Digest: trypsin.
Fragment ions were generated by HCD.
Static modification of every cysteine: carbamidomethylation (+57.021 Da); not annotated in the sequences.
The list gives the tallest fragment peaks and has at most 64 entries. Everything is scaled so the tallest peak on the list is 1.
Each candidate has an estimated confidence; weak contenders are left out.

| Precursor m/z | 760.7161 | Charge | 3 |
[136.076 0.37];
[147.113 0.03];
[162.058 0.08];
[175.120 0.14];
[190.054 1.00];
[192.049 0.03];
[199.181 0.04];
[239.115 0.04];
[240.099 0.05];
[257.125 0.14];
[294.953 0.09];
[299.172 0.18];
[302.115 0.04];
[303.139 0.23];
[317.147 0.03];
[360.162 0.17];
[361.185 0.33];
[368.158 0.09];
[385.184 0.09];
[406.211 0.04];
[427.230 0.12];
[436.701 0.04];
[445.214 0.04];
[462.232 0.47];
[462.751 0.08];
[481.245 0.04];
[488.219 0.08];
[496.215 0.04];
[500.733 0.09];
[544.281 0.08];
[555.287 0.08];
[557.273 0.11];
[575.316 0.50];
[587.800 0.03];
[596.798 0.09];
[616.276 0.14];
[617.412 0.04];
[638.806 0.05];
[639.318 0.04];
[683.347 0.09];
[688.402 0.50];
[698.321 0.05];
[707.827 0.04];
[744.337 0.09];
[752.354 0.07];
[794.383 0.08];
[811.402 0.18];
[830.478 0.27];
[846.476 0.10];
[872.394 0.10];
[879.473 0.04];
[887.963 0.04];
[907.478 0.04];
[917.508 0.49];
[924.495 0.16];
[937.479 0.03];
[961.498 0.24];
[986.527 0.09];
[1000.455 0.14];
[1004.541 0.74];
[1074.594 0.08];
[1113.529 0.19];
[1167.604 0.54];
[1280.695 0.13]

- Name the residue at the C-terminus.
  That is arginine (R).

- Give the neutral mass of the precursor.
  Taking the proton mass 1.00728 off the m/z and then multiplying by 3 gives 2279.126 Da.

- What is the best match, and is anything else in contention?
  [Acetyl]-M[Oxidation]LGQQQQQLYSSAALLTGER
Confidence in the match: 99%
Could also be: none found

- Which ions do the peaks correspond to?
  190.054,b1
1004.541,y10
1167.604,y11
688.402,y6
575.316,y5
917.508,y9
462.232,y4
136.076,imm(Y)
361.185,y3
830.478,y8
303.139,b2
299.172,int(LGQ)
360.162,b3
1000.455,b8
175.120,y1
257.125,int(QQ)
616.276,b5
1280.695,y12
427.230,int(LGQQ)
872.394,b7
385.184,int(QQQ)
744.337,b6
986.527,y10-18
488.219,b4
162.058,a1
887.963,y16-18^2
317.147,int(SSAA)

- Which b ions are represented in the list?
  b1, b2, b3, b4, b5, b6, b7 and b8.

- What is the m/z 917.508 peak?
  m/z 917.508 is assigned as y9, that is, the last 9 residues (SAALLTGER), charge 1+.

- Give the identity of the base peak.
  The signal at m/z 190.054 corresponds to b1, namely the first residue (M), charge 1+.

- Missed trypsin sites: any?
  None were missed.